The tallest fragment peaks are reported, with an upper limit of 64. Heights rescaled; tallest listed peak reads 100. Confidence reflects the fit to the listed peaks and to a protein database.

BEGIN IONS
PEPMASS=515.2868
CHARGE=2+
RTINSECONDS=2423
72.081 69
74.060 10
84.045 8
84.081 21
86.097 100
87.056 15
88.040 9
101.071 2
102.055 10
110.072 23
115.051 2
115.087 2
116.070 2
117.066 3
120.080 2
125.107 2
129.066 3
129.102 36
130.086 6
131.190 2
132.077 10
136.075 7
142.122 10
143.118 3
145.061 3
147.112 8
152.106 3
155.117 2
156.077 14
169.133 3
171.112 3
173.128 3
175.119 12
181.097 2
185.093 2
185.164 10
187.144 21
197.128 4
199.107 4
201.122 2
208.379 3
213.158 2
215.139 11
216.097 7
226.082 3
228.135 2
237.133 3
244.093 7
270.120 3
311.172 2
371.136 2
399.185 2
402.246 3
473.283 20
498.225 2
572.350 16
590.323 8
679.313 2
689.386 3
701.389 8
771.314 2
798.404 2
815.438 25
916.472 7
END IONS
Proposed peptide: LTNEVAQVR
Match confidence: confident
PTMs: none | Formula: C43H76N14O15 | Monoisotopic mass: 1028.5615 Da | Error: -2.3 ppm | Explained intensity: 62% | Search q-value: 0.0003 | Taxon: Taeniopygia guttata | Measured neutral mass: 1028.559 Da | Residues the ladder does not order: Q7-V8
Interpreted peaks: y1 at 175.119, y3 at 402.246, y4 at 473.283, y5 at 572.350, y6 at 701.389, y7 at 815.438, y8 at 916.472, b2 at 215.139, y7-NH3 at 798.404, b2-H2O at 197.128, b3-H2O at 311.172, a2 at 187.144, int(VA-CO) at 143.118, int(VA) at 171.112, int(TN) at 216.097, int(NE-H2O) at 226.082, int(QV) at 228.135, int(NE) at 244.093, immonium V at 72.081, immonium T at 74.060, immonium E-H2O at 84.045, immonium L/I at 86.097, immonium N at 87.056, immonium Q at 101.071, immonium E at 102.055

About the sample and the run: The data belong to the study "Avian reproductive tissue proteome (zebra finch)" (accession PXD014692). The sample analysed here came from Taeniopygia guttata. Experimental condition: run type: fraction series; extract: RIPA buffer protein extract, SDS-PAGE in-gel tryptic digest. Digestion was done with trypsin. Fragmentation was carried out by HCD, with Q Exactive as the instrument.